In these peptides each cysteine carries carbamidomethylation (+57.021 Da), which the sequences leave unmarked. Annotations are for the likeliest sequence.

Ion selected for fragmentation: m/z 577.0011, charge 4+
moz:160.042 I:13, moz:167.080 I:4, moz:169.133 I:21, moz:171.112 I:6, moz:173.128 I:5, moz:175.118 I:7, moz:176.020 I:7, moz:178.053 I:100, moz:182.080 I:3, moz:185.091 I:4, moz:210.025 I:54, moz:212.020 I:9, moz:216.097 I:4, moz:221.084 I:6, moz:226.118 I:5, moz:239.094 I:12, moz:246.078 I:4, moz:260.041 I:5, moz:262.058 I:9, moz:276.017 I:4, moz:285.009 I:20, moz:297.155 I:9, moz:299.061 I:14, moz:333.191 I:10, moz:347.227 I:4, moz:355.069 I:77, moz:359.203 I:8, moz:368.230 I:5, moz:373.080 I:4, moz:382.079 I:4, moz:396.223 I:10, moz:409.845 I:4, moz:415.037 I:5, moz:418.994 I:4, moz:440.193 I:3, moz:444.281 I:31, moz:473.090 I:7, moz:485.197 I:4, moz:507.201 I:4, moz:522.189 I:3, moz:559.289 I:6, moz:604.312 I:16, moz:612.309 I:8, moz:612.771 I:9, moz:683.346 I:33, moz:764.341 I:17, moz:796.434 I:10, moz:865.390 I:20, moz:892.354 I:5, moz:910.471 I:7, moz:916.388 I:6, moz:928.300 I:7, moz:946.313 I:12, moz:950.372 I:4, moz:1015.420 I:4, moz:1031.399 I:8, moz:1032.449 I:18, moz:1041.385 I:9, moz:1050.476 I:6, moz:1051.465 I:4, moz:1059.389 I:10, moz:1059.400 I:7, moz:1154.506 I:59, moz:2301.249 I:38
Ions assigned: 171.112 b2, 347.227 y3, 444.281 y4, 604.312 y5, 764.341 y6, 865.390 y7, 1031.399 a9, 1032.449 y9-18, 1041.385 b9-18, 1050.476 y9, 1059.400 b9
Proposed sequence: IGCDQHTSCPVGQTCCPSLK
Confidence in the match: probable
PTMs: only the fixed ones; Molecular formula: C91H149N29O33S4; Calculated monoisotopic mass: 2303.9755 Da; Mass error: -0.1 ppm; Cleavages seen: 8 of 19; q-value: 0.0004; Species: Mus musculus; Cleavage: one end was not made by the enzyme; Order taken from the database: I1-G2, C3-C9, P10-V11, G12-Q13, S18-K20

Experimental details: Sample organism: Mus musculus. The study examines how loss of the IQ-motif protein IQCN causes sperm head defects and fertilization failure. Calmodulin was immunoprecipitated from testes of wild-type and Iqcn knockout mice (two per group) and co-precipitated proteins were quantified label-free by LC-MS to find calmodulin-binding proteins altered by IQCN loss. Experimental condition: strain: C57BL/6J; material: testis; time: 8 weeks of age; extract: calmodulin immunoprecipitation eluate. enzyme=trypsin. Note that the instrument was Q Exactive HF. These are deconvoluted peaks, so an ion of higher charge, the precursor included, can appear at its 1+ m/z.